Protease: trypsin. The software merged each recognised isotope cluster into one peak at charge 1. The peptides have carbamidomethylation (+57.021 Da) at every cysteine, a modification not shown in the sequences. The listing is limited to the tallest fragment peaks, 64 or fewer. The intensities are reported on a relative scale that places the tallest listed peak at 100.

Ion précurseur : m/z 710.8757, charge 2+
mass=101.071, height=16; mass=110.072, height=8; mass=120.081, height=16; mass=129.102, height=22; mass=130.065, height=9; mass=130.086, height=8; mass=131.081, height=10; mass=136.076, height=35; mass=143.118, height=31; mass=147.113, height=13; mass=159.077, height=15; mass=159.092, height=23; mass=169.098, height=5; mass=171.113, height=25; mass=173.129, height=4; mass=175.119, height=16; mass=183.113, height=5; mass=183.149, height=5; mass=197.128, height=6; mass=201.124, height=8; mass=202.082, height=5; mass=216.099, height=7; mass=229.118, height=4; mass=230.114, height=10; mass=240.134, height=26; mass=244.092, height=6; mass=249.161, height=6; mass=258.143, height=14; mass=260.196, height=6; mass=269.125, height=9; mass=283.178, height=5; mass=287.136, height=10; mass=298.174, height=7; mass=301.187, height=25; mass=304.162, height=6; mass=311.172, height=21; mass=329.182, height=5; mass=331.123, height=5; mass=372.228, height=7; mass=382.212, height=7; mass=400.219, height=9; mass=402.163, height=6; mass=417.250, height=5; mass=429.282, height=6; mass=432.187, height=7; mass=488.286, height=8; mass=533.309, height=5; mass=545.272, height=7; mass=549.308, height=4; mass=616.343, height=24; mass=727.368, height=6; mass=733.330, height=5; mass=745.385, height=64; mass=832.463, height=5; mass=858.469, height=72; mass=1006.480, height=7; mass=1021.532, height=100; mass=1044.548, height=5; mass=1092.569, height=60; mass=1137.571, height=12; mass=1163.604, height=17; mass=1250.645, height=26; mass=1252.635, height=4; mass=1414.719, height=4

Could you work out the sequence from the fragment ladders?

Precursor m/z = 710.8757, charge = 2+, neutral mass = 1419.737 Da.

The y series goes from the C-terminus, and its starting value is water plus a proton (19.018):
y1 175.119: +156.101 = R
y2 304.162: +129.043 = E
y3 417.250: +113.088 = L/I
y4 488.286: +71.036 = A
y5 616.343: +128.057 = Q
y6 745.385: +129.042 = E
y7 858.469: +113.084 = L/I
y8 1021.532: +163.063 = Y
y9 1092.569: +71.037 = A
y10 1163.604: +71.035 = A
y11 1250.645: +87.041 = S
Last y -> MH+ (whole peptide): 170.10 = a gap that may be A + V, or G + L/I (this step gives no order)

With a proton (1.007) as the starting point, the b ladder from the N-terminus reads:
b2 171.113: +170.106 = a gap that may be A + V, or G + L/I (this step gives no order)
b3 258.143: +87.030 = S
b4 329.182: +71.039 = A
b5 400.219: +71.037 = A

Combined: [170.106]SAAYLEQALER. These steps give only the mass of each gap. L = Leu or Ile.

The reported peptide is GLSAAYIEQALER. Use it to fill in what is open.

170.106: GL, 170.106 by calculation
The peptide's calculated mass is 1419.736 Da.

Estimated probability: 0.99
Peaks accounted for: Q immonium (101.071), SA-CO internal (131.081), Y immonium (136.076), a2 (143.118), SA internal (159.077), b2 (171.113), LS-CO internal (173.129), y1 (175.119), LS-H2O internal (183.113), LS internal (201.124), SAA internal (230.114), b3-H2O (240.134), b3 (258.143), y2-NH3 (287.136), a4 (301.187), y2 (304.162), b4-H2O (311.172), b4 (329.182), b5-H2O (382.212), b5 (400.219), y3 (417.250), y4 (488.286), b6-H2O (545.272), y5 (616.343), y6-H2O (727.368), y6 (745.385), y7 (858.469), y8 (1021.532), y9 (1092.569), y10 (1163.604), y11 (1250.645)